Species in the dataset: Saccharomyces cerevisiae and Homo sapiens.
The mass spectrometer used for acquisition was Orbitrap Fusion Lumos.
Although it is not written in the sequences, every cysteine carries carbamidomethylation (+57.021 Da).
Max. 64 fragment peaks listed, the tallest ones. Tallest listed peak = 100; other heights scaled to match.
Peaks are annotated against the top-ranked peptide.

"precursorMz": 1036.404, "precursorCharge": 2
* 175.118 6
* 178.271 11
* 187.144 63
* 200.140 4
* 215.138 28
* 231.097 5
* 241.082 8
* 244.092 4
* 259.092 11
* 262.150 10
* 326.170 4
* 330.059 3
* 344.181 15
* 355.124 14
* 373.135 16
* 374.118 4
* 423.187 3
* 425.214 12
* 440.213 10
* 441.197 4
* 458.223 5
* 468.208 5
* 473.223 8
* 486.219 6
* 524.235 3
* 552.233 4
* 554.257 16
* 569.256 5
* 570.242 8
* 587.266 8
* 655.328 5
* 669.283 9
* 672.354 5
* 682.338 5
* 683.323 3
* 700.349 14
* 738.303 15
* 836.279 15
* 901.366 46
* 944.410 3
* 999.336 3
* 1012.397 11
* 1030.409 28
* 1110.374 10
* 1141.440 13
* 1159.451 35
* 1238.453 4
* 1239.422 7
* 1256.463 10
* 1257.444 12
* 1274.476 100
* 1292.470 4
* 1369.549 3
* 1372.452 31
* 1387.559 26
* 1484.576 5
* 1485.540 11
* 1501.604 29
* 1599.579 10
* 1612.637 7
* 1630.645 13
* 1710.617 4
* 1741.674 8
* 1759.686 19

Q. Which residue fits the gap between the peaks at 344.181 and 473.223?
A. The separation is 129.042, consistent with glutamate (E) at residue mass 129.043.

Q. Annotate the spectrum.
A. y1 +R at 175.118, y2 +S at 262.150, y3 +Y at 425.214, y4 +E at 554.257, y5 +D at 669.283, y6 +S[+79.9663] at 836.279, y7 +Y at 999.336, y10 +DEE at 1372.452, y11 +I at 1485.540, y12 +N at 1599.579, b2 +TI at 215.138, b3 +E at 344.181, b4 +E at 473.223, b5 +N at 587.266, b6 +I at 700.349, b8 +DE at 944.410, y6-H3PO4 at 738.303, y7-H3PO4 at 901.366, y8-H3PO4 at 1030.409, y8-H2O at 1110.374, y9-H3PO4 at 1159.451, y9-H2O at 1239.422, y10-H3PO4 at 1274.476, y11-H3PO4 at 1387.559, y12-H3PO4 at 1501.604, y13-H3PO4 at 1630.645, y13-H2O at 1710.617, y14-H3PO4 at 1759.686, b3-H2O at 326.170, b5-H2O at 569.256, b5-NH3 at 570.242, b6-H2O at 682.338, b6-NH3 at 683.323, a2 at 187.144, a6 at 672.354, internal EE-CO at 231.097, internal EE-H2O at 241.082, internal EN at 244.092, internal EE at 259.092, internal EEN-H2O at 355.124, internal EEN at 373.135, internal DEE at 374.118, internal IEEN at 486.219

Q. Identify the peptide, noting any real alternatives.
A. TIEENIDEEYS[+79.9663]DEYSR, 99%

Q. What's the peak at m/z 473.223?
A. The signal at m/z 473.223 corresponds to b4, namely the first 4 residues (TIEE), charge 1+.

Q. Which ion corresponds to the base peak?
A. Assignment for m/z 1274.476: y10-H3PO4, i.e. the last 10 residues (DEEYSDEYSR), charge 1+ after loss of phosphoric acid.

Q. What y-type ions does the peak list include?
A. y1, y2, y3, y4, y5, y6, y7, y10, y11 and y12.

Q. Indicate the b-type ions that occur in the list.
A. b2, b3, b4, b5, b6 and b8.